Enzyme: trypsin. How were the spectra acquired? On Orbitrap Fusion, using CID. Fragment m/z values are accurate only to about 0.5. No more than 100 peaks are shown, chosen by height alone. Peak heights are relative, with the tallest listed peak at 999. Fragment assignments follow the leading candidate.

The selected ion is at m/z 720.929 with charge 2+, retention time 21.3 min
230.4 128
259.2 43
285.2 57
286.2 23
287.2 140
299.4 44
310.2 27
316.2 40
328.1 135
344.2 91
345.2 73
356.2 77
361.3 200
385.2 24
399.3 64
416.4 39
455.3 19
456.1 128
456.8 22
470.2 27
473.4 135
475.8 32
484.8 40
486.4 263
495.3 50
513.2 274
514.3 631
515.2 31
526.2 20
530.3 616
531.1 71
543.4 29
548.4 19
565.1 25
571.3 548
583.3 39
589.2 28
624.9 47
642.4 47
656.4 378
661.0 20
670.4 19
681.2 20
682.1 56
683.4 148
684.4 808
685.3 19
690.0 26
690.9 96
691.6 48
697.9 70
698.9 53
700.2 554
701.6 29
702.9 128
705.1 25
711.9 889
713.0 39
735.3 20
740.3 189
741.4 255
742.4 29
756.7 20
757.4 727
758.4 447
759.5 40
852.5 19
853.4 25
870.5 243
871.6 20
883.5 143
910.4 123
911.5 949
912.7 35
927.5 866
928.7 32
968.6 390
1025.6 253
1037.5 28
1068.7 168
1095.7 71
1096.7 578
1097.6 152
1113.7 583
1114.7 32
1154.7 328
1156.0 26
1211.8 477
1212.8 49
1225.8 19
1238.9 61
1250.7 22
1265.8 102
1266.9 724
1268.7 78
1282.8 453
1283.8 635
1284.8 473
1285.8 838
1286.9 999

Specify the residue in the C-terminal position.
R, that is, arginine.

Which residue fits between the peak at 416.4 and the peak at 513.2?
A difference of 96.8 is observed; it matches proline (P), residue mass 97.1.

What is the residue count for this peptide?
The peptide is 11 residues long.

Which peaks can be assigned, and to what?
416.4 -> y4; 513.2 -> y5 +P; 683.4 -> y6 +K(+42.01); 1096.7 -> y10; 1025.6 -> b7; 1266.9 -> b10 +ALG; 328.1 -> y3-NH3; 495.3 -> y5-H2O; 740.3 -> b5-H2O; 741.4 -> b5-NH3; 910.4 -> b6-H2O; 1068.7 -> a8; 711.9 -> precursor-H2O²⁺; 742.4 -> b5-NH3 M+1; 1097.6 -> y10 M+1

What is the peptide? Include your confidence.
(+229.16)-DSGRLK(+42.01)PALGR
Estimated confidence: fairly confident
Next best: none

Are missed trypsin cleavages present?
After R4; 1 in total.

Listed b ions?
b7 and b10.